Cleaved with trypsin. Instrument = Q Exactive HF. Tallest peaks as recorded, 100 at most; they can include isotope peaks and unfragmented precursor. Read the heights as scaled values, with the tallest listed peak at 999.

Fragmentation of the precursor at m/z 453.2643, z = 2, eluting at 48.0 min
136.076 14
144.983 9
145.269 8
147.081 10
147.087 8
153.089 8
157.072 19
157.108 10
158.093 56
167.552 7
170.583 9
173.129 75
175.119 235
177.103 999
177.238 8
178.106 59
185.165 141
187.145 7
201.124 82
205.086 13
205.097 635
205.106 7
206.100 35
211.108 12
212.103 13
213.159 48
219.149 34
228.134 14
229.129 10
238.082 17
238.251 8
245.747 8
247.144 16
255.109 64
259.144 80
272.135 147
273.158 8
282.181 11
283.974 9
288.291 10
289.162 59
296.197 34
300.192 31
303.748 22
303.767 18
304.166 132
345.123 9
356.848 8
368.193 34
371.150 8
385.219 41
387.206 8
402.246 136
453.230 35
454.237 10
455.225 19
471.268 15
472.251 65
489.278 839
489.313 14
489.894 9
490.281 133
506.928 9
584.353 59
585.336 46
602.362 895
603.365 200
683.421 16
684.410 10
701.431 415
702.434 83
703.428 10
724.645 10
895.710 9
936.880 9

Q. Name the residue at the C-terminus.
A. Arginine, i.e. R.

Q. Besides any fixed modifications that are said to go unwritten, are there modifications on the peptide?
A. Negative.

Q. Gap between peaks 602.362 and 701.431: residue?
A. Peak-to-peak difference 99.069; matches valine (V), residue mass 99.068.

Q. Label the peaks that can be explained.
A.
y1 +R: 175.12
y2 +N: 289.16
y3 +L: 402.25
y4 +S: 489.28
y5 +L: 602.36
y6 +V: 701.43
b2 +GF: 205.10
b3 +V: 304.17
y1-H2O: 157.11
y1-NH3: 158.09
y2-NH3: 272.14
y3-NH3: 385.22
y4-H2O: 471.27
y4-NH3: 472.25
y5-H2O: 584.35
y5-NH3: 585.34
y6-H2O: 683.42
y6-NH3: 684.41
a2: 177.10
internal LS-CO: 173.13
internal VL-CO: 185.17
internal LS: 201.12
internal VL: 213.16
internal FV-CO: 219.15
internal LN: 228.13
internal FV: 247.14
internal VLS-H2O: 282.18
internal VLS: 300.19
a2 M+1: 178.11
b2 M+1: 206.10
y4 M+1: 490.28
y5 M+1: 603.37
y6 M+1: 702.43

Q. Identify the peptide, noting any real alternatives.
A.
1) GFVLSLNR - confident